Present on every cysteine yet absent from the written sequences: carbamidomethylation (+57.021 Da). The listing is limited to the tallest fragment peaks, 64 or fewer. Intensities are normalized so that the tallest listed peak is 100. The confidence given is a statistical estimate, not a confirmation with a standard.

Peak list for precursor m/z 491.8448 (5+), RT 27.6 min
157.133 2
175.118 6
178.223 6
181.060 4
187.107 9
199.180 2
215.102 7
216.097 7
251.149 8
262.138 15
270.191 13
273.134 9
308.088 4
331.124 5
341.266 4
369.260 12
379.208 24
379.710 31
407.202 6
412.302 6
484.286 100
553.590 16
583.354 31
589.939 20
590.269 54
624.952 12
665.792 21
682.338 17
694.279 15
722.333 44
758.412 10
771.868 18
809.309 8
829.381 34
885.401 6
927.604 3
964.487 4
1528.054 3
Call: RLVDVSQDVIVREHDCETER 0.99
Modified residues: only the fixed ones | Elemental formula: C100H167N33O37S | Calculated monoisotopic mass: 2454.1921 Da | Protein's organism: Mycolicibacterium smegmatis | Neutral mass: 2454.188 Da | Residues whose order the peaks leave open: R1-L2, S6-Q7, V11-H14, C16-E19
What each peak is: b(4) 484.29; y(11)^2 722.33; y(13)^2 829.38; b(5) 583.35; y(10)^2 665.79; y(12)^2 771.87; y(5) 694.28; b(2) 270.19; y(15)^3 624.95; b(3) 369.26; int(VS) 187.11; y(6) 809.31; int(VD) 215.10; int(SQ) 216.10; y(1) 175.12; int(SQD) 331.12; a(3) 341.27

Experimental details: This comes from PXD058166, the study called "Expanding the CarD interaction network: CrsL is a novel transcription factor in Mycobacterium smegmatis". The specimen is from Mycolicibacterium smegmatis. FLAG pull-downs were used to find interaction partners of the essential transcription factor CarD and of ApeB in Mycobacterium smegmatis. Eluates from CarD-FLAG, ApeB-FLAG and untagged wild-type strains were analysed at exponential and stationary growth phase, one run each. Peptides were produced with trypsin as the protease. The instrument in this experiment was Orbitrap Fusion Lumos; ions were fragmented by HCD.